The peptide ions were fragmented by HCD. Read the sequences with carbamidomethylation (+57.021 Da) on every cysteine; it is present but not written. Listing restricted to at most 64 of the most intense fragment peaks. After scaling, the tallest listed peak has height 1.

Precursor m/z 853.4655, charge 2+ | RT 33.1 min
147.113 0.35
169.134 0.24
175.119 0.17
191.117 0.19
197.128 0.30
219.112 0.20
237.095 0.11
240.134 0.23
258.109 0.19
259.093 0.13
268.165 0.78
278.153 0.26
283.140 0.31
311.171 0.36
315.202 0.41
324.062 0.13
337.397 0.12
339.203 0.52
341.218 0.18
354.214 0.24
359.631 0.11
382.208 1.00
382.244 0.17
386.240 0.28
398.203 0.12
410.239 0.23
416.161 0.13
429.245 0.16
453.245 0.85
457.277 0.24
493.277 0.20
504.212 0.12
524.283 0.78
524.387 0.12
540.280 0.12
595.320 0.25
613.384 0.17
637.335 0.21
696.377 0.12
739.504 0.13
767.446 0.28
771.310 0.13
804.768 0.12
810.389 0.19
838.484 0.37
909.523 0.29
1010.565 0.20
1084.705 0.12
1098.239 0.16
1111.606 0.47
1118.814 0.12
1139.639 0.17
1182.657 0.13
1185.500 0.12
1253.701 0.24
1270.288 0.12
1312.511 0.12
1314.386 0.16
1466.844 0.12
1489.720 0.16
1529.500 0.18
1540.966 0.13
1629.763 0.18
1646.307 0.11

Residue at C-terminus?
It is lysine (K).

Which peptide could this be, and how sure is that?
* [Carbamyl]-AAPVAAATTAAPAAAAAPAK: 0.99

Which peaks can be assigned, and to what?
m/z 382.208: b4
m/z 453.245: b5
m/z 268.165: internal APV
m/z 524.283: b6
m/z 339.203: internal APVA
m/z 1111.606: y13
m/z 315.202: y3
m/z 838.484: y10
m/z 311.171: internal AAPA
m/z 147.113: y1
m/z 283.140: b3
m/z 197.128: internal PV
m/z 909.523: y11
m/z 767.446: y9
m/z 386.240: y4
m/z 595.320: b7
m/z 354.214: a4
m/z 457.277: y5
m/z 1253.701: y15
m/z 169.134: internal PV-CO
m/z 410.239: internal PVAAA
m/z 240.134: internal AAP
m/z 1010.565: y12
m/z 1182.657: y14
m/z 696.377: b8